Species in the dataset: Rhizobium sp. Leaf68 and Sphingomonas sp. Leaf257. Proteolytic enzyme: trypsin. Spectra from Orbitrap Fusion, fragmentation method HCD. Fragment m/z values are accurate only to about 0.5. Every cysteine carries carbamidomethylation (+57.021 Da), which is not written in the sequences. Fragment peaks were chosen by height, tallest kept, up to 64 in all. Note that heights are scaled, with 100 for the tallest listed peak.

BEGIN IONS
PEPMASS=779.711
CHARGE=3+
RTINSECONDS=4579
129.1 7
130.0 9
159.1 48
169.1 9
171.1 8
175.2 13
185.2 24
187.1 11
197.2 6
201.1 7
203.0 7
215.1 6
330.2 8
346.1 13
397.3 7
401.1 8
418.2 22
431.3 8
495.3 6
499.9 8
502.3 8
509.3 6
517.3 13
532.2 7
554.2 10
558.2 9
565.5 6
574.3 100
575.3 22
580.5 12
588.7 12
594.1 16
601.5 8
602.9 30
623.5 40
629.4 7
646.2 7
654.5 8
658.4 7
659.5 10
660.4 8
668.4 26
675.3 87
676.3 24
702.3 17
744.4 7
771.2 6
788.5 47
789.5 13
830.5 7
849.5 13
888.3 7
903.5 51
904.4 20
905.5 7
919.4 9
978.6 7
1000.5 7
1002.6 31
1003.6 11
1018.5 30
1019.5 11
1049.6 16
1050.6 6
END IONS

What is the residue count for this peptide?
A total of 22 residues.

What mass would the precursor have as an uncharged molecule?
2336.111 Da, where the mass equals 3 times (m/z − 1.00728).

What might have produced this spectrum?
STQGSSGKADVWMVDLTGVNER (almost certain)

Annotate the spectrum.
| m/z | ion |
|---|---|
| 175.2 | y(1) |
| 418.2 | y(3) |
| 517.3 | y(4) |
| 574.3 | y(5) |
| 675.3 | y(6) |
| 788.5 | y(7) |
| 903.5 | y(8) |
| 1002.6 | y(9) |
| 919.4 | b(10) |
| 1018.5 | b(11) |
| 602.9 | b(12) 2+ |
| 668.4 | b(13) 2+ |
| 658.4 | y(6)-NH3 |
| 171.1 | b(2)-H2O |
| 1000.5 | b(11)-H2O |
| 659.5 | b(13)-H2O 2+ |
| 159.1 | imm(W) |
| 575.3 | y(5) isotope |
| 676.3 | y(6) isotope |
| 789.5 | y(7) isotope |
| 904.4 | y(8) isotope |
| 1003.6 | y(9) isotope |
| 1019.5 | b(11) isotope |

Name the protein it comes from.
Tol-Pal system protein TolB (tolB, A0ABU5LV43, Sphingomonas sanguinis), residues 430 to 451.

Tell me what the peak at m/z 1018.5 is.
The identity of the m/z 1018.5 peak is b(11): the first 11 residues (STQGSSGKADV), charge 1+.

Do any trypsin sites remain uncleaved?
Yes; the enzyme missed 1, after K8.